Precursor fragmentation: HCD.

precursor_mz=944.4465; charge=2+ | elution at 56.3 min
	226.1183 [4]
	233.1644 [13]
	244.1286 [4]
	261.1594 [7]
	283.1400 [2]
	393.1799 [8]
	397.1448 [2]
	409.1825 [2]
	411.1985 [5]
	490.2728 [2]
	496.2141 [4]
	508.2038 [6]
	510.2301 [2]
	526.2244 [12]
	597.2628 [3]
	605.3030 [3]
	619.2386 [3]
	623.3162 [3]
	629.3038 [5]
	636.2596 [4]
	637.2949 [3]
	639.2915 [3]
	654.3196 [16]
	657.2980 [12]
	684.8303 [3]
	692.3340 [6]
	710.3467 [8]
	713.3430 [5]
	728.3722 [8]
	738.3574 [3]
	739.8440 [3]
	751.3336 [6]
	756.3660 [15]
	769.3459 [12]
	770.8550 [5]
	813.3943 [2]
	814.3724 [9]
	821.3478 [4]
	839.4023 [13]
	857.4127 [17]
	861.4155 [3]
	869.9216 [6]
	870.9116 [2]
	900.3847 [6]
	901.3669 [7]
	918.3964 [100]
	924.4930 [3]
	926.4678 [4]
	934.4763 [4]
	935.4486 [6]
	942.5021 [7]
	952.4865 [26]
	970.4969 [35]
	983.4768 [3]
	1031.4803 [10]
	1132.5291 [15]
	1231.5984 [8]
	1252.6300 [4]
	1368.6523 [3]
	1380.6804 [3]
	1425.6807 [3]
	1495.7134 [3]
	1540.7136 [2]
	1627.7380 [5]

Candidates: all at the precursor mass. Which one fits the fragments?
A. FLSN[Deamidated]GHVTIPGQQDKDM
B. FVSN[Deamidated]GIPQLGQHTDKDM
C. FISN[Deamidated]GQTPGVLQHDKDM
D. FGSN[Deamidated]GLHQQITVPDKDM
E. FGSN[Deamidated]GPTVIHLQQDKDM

A, FLSN[Deamidated]GHVTIPGQQDKDM.

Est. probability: 99%
Identified fragments:
| m/z | ion |
|---|---|
| 233.1644 | a2 |
| 244.1286 | int. DK |
| 261.1594 | b2 |
| 283.1400 | int. PGQ |
| 393.1799 | y3 |
| 397.1448 | int. SN[Deamidated]GH |
| 409.1825 | int. N[Deamidated]GHV |
| 411.1985 | int. PGQQ |
| 508.2038 | y4 |
| 526.2244 | int. PGQQD |
| 619.2386 | y5-NH3 |
| 629.3038 | a6 |
| 636.2596 | y5 |
| 639.2915 | b6-H2O |
| 654.3196 | int. PGQQDK |
| 657.2980 | b6 |
| 684.8303 | y12²⁺ |
| 713.3430 | y13²⁺ |
| 728.3722 | a7 |
| 738.3574 | b7-H2O |
| 739.8440 | b14-NH3²⁺ |
| 756.3660 | b7 |
| 770.8550 | y14²⁺ |
| 814.3724 | y15²⁺ |
| 821.3478 | y7 |
| 839.4023 | b8-H2O |
| 857.4127 | b8 |
| 861.4155 | b16-NH3²⁺ |
| 869.9216 | b16²⁺ |
| 870.9116 | y16²⁺ |
| 900.3847 | y8-H2O |
| 901.3669 | y8-NH3 |
| 918.3964 | y8 |
| 935.4486 | parent-H2O²⁺ |
| 942.5021 | a9 |
| 952.4865 | b9-H2O |
| 970.4969 | b9 |
| 1031.4803 | y9 |
| 1132.5291 | y10 |
| 1231.5984 | y11 |
| 1252.6300 | b12 |
| 1368.6523 | y12 |
| 1380.6804 | b13 |
| 1425.6807 | y13 |
| 1495.7134 | b14 |
| 1540.7136 | y14 |
| 1627.7380 | y15 |